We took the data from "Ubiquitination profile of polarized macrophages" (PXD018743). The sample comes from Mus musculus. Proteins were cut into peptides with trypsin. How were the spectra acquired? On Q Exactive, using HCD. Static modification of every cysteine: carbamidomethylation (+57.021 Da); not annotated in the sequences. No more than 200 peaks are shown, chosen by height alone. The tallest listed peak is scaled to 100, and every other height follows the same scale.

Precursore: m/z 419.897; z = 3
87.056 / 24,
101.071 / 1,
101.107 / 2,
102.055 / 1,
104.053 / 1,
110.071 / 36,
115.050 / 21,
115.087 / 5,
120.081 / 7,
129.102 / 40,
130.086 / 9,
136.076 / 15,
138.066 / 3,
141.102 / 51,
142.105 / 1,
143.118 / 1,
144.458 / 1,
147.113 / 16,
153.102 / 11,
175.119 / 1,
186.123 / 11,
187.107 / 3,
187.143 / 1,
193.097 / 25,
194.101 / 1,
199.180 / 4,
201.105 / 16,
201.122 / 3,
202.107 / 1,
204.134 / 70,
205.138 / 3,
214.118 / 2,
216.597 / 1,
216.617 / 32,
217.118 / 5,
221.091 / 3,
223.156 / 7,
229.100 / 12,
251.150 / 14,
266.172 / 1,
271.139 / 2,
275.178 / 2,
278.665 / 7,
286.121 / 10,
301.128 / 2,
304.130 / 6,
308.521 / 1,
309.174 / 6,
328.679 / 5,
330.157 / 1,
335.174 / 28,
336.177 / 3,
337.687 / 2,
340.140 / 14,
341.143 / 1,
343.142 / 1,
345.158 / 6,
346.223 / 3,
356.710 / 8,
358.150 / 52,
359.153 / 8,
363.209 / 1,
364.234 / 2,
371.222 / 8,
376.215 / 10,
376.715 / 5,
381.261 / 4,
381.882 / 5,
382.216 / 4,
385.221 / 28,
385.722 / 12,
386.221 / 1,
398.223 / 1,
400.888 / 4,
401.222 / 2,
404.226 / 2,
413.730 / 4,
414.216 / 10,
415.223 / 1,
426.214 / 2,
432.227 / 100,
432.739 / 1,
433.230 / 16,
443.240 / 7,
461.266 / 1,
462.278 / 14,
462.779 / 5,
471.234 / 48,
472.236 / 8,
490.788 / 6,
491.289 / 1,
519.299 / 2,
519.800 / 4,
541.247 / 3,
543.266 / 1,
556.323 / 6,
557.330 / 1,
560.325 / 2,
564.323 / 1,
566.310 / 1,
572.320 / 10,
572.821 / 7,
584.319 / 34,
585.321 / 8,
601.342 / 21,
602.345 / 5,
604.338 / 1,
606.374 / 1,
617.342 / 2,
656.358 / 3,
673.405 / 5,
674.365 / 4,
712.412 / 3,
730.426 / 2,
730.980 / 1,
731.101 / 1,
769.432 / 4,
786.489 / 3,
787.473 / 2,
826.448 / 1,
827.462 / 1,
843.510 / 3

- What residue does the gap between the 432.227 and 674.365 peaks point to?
  The peaks are 242.138 apart, matching lysine (K) with a diglycine remnant of ubiquitin with residue mass 242.138.

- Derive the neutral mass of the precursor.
  Result 1256.669 Da; calc: (m/z − 1.00728) × 3.

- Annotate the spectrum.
  y(1) +K (147.11), y(2) +G (204.13), y(3) +M (335.17), y(4) +P (432.23), y(4)^2 (216.62), y(5) +K(+114.04) (674.37), y(5)^2 (337.69), y(8)^2 +HLL (519.30), y(9)^3 +Y (400.89), b(2) +GY (221.09), b(3) +H (358.15), b(4) +L (471.23), b(5) +L (584.32), b(6) +K(+114.04) (826.45), b(6)^2 (413.73), y(1)-H2O (129.10), y(1)-NH3 (130.09), y(2)-H2O (186.12), y(2)-NH3 (187.11), y(4)-H2O (414.22), b(3)-H2O (340.14), b(5)-H2O (566.31), a(2) (193.10), a(3) (330.16), a(4) (443.24), a(5) (556.32), PM-CO internal (201.11), HL-CO internal (223.16), PM internal (229.10), HL internal (251.15), PMG internal (286.12), YH internal (301.13), HLL internal (364.23), HLLK(+114.04) internal (606.37), K immonium (101.11), M immonium (104.05), H immonium (110.07), Y immonium (136.08), a(2)+i (194.10), PM-CO internal+i (202.11), y(2)+i (205.14), y(4)^2+i (217.12), y(3)+i (336.18), b(3)-H2O+i (341.14), b(3)+i (359.15), y(9)^3+i (401.22), y(4)-H2O+i (415.22), y(4)+i (433.23), b(4)+i (472.24), a(5)+i (557.33), b(5)+i (585.32)

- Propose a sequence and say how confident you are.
  GYHLLK(+114.04)PMGK (0.99)